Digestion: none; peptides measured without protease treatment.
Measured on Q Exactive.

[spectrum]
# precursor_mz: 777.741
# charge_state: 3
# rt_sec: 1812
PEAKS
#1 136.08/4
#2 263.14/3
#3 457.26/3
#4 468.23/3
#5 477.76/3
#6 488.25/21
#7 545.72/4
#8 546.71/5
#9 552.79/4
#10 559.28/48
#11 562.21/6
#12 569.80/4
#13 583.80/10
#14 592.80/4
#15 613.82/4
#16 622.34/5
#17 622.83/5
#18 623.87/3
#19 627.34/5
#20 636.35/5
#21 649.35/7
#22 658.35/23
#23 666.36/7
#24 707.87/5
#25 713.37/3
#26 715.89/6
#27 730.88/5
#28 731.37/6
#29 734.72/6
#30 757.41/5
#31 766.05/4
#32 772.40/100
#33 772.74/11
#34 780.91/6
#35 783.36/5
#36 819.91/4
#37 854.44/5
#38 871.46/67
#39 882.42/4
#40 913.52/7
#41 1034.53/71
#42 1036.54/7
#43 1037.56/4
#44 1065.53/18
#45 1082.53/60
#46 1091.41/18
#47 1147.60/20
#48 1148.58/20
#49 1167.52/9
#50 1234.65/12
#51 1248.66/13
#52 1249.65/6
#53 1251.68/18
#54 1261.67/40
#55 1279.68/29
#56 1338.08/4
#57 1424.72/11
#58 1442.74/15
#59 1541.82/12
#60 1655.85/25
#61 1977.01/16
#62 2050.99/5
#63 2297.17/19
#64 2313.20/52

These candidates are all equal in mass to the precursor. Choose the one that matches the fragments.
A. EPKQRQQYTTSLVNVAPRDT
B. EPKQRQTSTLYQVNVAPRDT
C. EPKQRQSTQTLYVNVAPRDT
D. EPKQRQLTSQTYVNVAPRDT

Best fit: C
How many b and y ions match? 7 for A, 7 for B, 13 for C and 9 for D.

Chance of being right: 0.99
Matched peaks: 136.08 imm(Y) | 263.14 int YV | 488.25 y4 | 559.28 y5 | 583.80 b10-H2O(2+) | 592.80 b10(2+) | 649.35 b11(2+) | 658.35 y6 | 730.88 b12(2+) | 772.40 y7 | 854.44 b7 | 871.46 y8 | 1034.53 y9 | 1065.53 b9-H2O | 1147.60 y10 | 1248.66 y11 | 1279.68 b11-H2O | 1442.74 b12-H2O | 1541.82 b13-H2O | 1655.85 b14-H2O | 1977.01 y17